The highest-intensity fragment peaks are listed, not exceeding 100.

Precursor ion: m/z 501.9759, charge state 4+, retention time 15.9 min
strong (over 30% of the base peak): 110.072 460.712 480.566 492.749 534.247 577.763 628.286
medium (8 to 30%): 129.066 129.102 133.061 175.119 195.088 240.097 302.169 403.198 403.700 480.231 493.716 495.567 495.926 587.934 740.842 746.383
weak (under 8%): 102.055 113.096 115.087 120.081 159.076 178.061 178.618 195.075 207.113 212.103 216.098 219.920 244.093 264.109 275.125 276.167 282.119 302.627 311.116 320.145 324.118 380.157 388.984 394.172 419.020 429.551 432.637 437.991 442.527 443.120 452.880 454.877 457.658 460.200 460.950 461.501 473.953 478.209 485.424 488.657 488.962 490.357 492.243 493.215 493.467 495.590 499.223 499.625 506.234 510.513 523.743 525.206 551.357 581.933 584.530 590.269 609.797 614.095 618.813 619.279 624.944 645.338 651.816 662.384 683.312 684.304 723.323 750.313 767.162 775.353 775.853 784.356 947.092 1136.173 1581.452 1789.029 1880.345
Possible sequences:
* DQGHSPQTSFDSDRGSQR	99%
Elemental formula: C79H121N29O33; Calculated mass: 2003.8682 Da; Explained intensity: 44%; Organism: Homo sapiens; Residues whose order the peaks leave open: D1-Q2, G3-H4, P6-Q7, S12-D13, R14-Q17
Interpreted peaks: 175.119: y1; 302.169: y5²⁺; 403.198: y7²⁺; 460.712: y8²⁺; 534.247: y9²⁺; 577.763: y10²⁺; 628.286: y11²⁺; 740.842: y13²⁺; 784.356: y14²⁺; 587.934: y16³⁺; 244.093: b2; 525.206: b5; 750.313: b7; 619.279: y11-H2O²⁺; 683.312: y12-H2O²⁺; 775.353: y14-H2O²⁺; 302.627: b6-H2O²⁺; 216.098: a2; 195.088: int(GH); 264.109: int(GHS-H2O); 282.119: int(GHS); 110.072: imm H; 120.081: imm F; 775.853: y14-H2O²⁺ 13C

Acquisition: Species of origin: Homo sapiens. Conditions of this sample: strain: U2OS; material: cells; method: Q Exactive HF. The proteins were cleaved with trypsin. Acquired with HCD fragmentation.